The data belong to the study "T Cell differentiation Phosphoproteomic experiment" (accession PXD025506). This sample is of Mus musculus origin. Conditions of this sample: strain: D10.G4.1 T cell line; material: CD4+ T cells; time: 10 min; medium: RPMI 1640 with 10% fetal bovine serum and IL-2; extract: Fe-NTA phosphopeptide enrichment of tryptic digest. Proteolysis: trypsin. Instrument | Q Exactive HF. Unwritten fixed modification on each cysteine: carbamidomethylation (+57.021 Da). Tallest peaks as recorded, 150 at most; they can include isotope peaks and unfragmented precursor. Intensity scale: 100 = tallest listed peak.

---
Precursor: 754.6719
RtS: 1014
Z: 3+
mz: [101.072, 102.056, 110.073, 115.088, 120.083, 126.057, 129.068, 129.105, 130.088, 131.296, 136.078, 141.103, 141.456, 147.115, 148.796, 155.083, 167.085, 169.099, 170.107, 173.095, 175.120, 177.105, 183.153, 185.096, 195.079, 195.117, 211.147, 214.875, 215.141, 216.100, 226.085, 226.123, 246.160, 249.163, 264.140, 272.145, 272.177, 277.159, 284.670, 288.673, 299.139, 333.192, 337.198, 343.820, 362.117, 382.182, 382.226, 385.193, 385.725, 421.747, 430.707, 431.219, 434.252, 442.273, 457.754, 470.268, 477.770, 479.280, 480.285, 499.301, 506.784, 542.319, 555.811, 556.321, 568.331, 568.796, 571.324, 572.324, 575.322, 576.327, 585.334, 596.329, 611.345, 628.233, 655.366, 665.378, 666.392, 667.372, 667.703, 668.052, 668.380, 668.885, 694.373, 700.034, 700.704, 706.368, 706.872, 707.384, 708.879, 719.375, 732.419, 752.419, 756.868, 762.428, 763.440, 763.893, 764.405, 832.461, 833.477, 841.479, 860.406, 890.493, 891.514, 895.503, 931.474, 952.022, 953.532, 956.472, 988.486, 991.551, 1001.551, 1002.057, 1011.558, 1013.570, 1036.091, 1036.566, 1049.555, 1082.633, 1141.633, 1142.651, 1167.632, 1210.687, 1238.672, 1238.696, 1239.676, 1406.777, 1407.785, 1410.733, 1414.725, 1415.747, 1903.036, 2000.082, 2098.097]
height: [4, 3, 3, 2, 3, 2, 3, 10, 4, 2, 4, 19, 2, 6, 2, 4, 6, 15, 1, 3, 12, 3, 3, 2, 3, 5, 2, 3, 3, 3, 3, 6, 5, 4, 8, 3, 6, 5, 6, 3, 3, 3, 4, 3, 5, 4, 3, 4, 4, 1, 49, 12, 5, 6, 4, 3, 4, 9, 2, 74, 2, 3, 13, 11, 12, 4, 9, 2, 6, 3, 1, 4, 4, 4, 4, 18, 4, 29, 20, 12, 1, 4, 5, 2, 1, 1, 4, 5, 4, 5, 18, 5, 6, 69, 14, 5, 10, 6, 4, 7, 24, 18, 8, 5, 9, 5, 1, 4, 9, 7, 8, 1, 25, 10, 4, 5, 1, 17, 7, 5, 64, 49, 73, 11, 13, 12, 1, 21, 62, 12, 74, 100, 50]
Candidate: SARRPPPQAT[+79.9663]GVS[+79.9663]FM[+15.9949]NNQK (90%)
Mods: phosphorylation on T10, phosphorylation on S13 and oxidation on M15 | Theoretical neutral mass: 2260.9814 Da | Mass error: +5.5 ppm | Explained intensity: 10% | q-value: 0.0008 | Protein match: Basic leucine zipper and W2 domains 1 (Bzw1, A0A087WQS2) | Residues: 19-37 | Organism: Mus musculus | Observed mass: 2260.994 Da | Order not shown by the fragments: S1-P5, A9-Q18
Peak assignments:
imm(F) 120.083
y1-NH3 130.088
y1 147.115
b5^2+ 284.670
b6^2+ 333.192
b5 568.331
b6 665.378
b7 762.428
b8 890.493